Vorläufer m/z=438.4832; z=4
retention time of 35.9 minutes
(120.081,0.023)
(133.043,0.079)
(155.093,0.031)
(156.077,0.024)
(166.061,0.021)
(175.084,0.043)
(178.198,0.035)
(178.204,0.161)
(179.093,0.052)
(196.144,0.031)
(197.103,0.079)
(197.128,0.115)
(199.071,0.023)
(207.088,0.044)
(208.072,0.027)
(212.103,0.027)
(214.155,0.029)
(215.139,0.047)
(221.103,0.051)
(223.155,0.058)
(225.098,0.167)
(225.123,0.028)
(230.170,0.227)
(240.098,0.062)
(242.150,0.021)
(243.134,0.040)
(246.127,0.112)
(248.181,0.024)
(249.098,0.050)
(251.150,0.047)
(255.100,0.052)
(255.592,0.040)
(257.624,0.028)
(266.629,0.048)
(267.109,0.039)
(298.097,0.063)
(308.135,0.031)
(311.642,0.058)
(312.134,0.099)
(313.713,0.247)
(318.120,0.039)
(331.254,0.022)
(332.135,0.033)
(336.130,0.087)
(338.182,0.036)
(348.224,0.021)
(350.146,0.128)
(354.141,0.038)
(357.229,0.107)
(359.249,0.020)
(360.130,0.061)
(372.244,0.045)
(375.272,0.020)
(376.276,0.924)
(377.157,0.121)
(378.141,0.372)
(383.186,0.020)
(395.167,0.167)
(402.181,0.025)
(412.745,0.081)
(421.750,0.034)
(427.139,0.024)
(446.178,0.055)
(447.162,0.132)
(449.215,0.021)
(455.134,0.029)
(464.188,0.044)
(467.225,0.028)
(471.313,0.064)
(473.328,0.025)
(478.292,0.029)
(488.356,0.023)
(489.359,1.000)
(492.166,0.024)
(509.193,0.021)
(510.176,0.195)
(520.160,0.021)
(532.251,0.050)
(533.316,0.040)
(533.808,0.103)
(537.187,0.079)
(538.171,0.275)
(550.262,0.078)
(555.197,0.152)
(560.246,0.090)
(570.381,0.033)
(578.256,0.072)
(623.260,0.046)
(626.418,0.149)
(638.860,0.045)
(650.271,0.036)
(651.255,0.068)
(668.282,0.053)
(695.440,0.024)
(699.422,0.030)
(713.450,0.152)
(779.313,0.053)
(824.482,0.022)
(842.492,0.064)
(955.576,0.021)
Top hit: QEHC[Carbamidomethyl]IQLESHLK[TMT6plex] 0.99
Modifications: carbamidomethylation on C4 and a TMT 6/10/11-plex tag on K12 | Formula: C72[13C]4H124N21[15N]O23S | Calculated mass: 1749.9035 Da | Mass error: +0.1 ppm | Matched intensity: 69% | Bonds covered: 9 of 11 | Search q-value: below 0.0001 | Protein: Early endosome antigen 1 (Eea1, Q8BL66) | Position in protein: 701-712 | Neutral mass: 1749.904 Da
Peak identities: [(133.043, "immonium C(cam)"), (197.103, "internal-SH-CO"), (207.088, "internal-SH-H2O"), (214.155, "internal-IQ-CO"), (215.139, "internal-LE-CO"), (223.155, "internal-HL-CO"), (225.098, "internal-SH"), (225.123, "internal-LE-H2O"), (230.170, "intact tag"), (240.098, "b2-H2O+"), (242.150, "internal-IQ"), (243.134, "internal-LE"), (249.098, "internal-EH-H2O"), (251.150, "internal-HL"), (267.109, "internal-EH"), (298.097, "internal-HC[Carbamidomethyl]"), (313.713, "y3++"), (336.130, "internal-ESH-H2O"), (338.182, "internal-SHL"), (348.224, "y4-H2O++"), (354.141, "internal-ESH"), (357.229, "y4++"), (359.249, "y1-NH3+"), (376.276, "y1+"), (377.157, "b3-H2O+"), (378.141, "b3-NH3+"), (395.167, "b3+"), (402.181, "internal-C[Carbamidomethyl]IQ"), (412.745, "y5-H2O++"), (421.750, "y5++"), (427.139, "internal-EHC[Carbamidomethyl]"), (467.225, "internal-LESH"), (478.292, "y6++"), (489.359, "y2+"), (533.316, "y7-H2O++"), (533.808, "y7-NH3++"), (537.187, "b4-H2O+"), (538.171, "b4-NH3+"), (555.197, "b4+"), (626.418, "y3+"), (650.271, "b5-H2O+"), (651.255, "b5-NH3+"), (668.282, "b5+"), (695.440, "y4-H2O+"), (713.450, "y4+"), (779.313, "b6-NH3+"), (824.482, "y5-H2O+"), (842.492, "y5+"), (955.576, "y6+")]

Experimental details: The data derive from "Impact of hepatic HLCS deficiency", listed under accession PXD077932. Material from Mus musculus was analysed. Sample conditions: run type: fraction series; material: liver; genotype: Hlcs floxed; time: 24 h fasted; tmt mix: eGFP-injected control and iCre-injected Hlcs liver knockout; fraction: 22. Enzyme used for proteolysis: trypsin. Instrument: Orbitrap Fusion Lumos, HCD.